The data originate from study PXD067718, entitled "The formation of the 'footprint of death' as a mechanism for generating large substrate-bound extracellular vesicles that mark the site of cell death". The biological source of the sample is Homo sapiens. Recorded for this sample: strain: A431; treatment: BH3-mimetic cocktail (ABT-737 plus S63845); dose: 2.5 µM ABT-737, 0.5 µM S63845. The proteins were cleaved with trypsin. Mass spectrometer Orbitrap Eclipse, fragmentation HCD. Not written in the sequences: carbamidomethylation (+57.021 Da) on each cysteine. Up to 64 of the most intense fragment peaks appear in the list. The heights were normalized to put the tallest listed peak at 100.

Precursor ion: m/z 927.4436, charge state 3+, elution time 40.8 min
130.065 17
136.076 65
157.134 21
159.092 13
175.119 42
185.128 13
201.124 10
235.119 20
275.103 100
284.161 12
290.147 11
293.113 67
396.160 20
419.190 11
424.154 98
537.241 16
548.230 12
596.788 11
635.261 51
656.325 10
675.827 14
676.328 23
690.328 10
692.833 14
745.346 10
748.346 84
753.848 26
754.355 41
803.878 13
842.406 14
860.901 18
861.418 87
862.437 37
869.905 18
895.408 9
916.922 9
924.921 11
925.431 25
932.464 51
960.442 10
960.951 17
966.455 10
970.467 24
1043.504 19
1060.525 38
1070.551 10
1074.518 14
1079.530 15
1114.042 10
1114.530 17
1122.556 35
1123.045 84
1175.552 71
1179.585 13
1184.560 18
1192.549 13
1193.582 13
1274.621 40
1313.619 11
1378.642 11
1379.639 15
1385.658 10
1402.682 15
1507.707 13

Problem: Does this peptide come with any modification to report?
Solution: Reportable modification: yes; acetylation on the N-terminus.

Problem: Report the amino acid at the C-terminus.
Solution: Arginine, i.e. R.

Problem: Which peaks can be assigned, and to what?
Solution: 175.119 = y_1 +R, 290.147 = y_2 +D, 419.190 = y_3 +E, 548.230 = y_4 +E, 635.261 = y_5 +S, 748.346 = y_6 +L, 861.418 = y_7 +I, 932.464 = y_8 +A, 1060.525 = y_9 +Q, 1175.552 = y_10 +D, 1274.621 = y_11 +V, 1402.682 = y_12 +Q, 1122.556 = y_19^2, 293.113 = b_2 +(+42.01)-SY, 424.154 = b_3 +M, 537.241 = b_4 +L, 1192.549 = b_10, 596.788 = b_10^2, 1378.642 = b_11 +W, 753.848 = b_12^2 +Q, 860.901 = b_14^2 +VD, 924.921 = b_15^2 +Q, 960.442 = b_16^2 +A, 1043.504 = y_9-NH3, 1385.658 = y_12-NH3, 692.833 = y_12-H2O^2, 1114.042 = y_19-NH3^2, 275.103 = b_2-H2O, 745.346 = b_12-NH3^2, 396.160 = a_3, 157.134 = internal AI-CO, 185.128 = internal AI, 201.124 = internal LS, 235.119 = internal PH, 656.325 = internal PHLHNG, 136.076 = Y immonium, 159.092 = W immonium, 754.355 = b_12^2+i, 960.951 = b_16^2+i, 1379.639 = b_11+i

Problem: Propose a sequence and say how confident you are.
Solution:
#1 (+42.01)-SYMLPHLHNGWQVDQAILSEEDR [very strong]

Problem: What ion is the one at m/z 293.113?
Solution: The m/z 293.113 peak is b_2, meaning the first 2 residues (SY), charge 1+.

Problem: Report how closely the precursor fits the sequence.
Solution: By calculation the m/z is 927.4414, which means an error of +2.4 ppm.

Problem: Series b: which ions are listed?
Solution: b2, b3, b4, b10, b11, b12, b14, b15 and b16.

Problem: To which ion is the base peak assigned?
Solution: The signal at m/z 275.103 is annotated b_2-H2O: the first 2 residues (SY), charge 1+ after loss of water.